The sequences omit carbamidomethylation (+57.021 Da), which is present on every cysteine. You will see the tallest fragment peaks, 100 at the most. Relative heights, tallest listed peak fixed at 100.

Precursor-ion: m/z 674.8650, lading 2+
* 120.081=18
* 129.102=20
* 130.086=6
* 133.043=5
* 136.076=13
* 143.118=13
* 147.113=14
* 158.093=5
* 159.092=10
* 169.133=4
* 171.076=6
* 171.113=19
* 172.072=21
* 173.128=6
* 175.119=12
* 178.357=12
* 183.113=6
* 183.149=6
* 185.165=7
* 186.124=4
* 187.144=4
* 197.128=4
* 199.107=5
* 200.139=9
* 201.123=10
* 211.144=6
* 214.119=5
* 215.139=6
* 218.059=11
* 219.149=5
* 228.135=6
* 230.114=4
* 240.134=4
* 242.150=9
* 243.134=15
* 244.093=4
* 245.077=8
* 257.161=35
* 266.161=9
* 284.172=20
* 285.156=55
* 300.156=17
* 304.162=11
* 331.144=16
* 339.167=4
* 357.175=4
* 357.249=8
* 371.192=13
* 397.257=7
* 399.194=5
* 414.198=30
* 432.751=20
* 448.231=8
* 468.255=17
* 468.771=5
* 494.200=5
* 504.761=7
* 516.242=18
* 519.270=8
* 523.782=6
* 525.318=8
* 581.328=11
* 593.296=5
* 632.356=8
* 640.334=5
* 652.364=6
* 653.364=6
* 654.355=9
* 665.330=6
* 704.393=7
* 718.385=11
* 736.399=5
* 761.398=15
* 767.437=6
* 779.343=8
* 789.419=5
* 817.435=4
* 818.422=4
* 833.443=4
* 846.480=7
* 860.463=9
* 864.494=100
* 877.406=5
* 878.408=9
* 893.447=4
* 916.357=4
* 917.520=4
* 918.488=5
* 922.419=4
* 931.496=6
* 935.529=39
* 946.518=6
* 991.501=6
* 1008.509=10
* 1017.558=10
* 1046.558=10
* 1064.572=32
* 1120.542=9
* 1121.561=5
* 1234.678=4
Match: (+43.01)-AGLEAPLEQIHK
Conf.: highly likely, 90%
Other possibilities: none
Elemental formula: C59H97N17O19
Precursor mass error: +0.6 ppm
Explained intensity: 55%
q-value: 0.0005
Protein match: Small ribosomal subunit protein uS10y (RPS20B, Q9STY6)
Protein's organism: Arabidopsis thaliana
Residues whose order the peaks leave open: none
Marked peaks: 129.102 is y1-H2O+, 130.086 is y1-NH3+, 143.118 is internal GL-CO, 147.113 is y1+, 171.113 is internal GL, 172.072 is b2+, 183.149 is internal PL-CO, 211.144 is internal PL, 215.139 is internal LE-CO, 242.150 is internal QI, 243.134 is internal LE, 257.161 is a3+, 266.161 is y2-H2O+, 284.172 is y2+, 285.156 is b3+, 300.156 is internal GLE, 371.192 is internal LEQ, 397.257 is y3+, 414.198 is b4+, 432.751 is y7++, 523.782 is y9-H2O++, 525.318 is y4+, 581.328 is internal PLEQI, 593.296 is b11-NH3++, 654.355 is y5+, 718.385 is internal PLEQIH, 767.437 is y6+, 846.480 is y7-H2O+, 864.494 is y7+, 917.520 is y8-H2O+, 935.529 is y8+, 1046.558 is y9-H2O+, 1064.572 is y9+, 1234.678 is y11+

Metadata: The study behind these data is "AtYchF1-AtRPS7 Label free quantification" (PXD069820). This sample is of Arabidopsis thaliana origin. Experimental condition: material: whole seedlings; time: 11 days old. Proteins were subjected to digestion with trypsin. Peptides were fragmented with HCD and the spectra were recorded on Orbitrap Fusion Lumos.